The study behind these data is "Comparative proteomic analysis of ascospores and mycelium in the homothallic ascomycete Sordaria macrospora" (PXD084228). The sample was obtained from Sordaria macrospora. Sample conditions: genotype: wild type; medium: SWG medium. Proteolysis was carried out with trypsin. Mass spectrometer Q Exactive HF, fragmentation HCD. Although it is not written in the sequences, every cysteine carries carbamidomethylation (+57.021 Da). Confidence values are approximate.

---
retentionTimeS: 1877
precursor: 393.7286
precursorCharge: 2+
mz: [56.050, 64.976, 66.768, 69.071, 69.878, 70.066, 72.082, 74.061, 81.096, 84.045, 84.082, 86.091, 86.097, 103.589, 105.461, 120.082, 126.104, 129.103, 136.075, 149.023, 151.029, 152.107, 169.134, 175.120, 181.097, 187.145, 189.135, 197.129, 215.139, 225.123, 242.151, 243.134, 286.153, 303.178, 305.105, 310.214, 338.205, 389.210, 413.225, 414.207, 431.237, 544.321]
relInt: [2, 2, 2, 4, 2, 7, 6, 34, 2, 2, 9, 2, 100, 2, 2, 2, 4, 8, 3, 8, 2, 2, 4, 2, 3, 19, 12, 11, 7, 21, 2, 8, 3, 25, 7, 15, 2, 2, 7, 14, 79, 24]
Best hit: LELQGAR - 0.90; else ELLQGAR - 0.05
Elemental formula: C33H59N11O11
Precursor mass error: +3.9 ppm
Share of listed intensity explained: 63%
Bonds covered: 4 of 6
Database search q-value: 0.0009
Measured neutral mass: 785.443 Da
Order not fixed by the main ion series: L1-E2, G5-A6
Peak annotations (top candidate): 84.05: immonium E-18, 86.10: immonium L/I, 175.12: y1, 215.14: a2, 225.12: b2-18, 242.15: int. LQ, 243.13: b2, 286.15: y3-17, 303.18: y3, 338.21: b3-18, 413.23: y4-18, 414.21: y4-17, 431.24: y4, 544.32: y5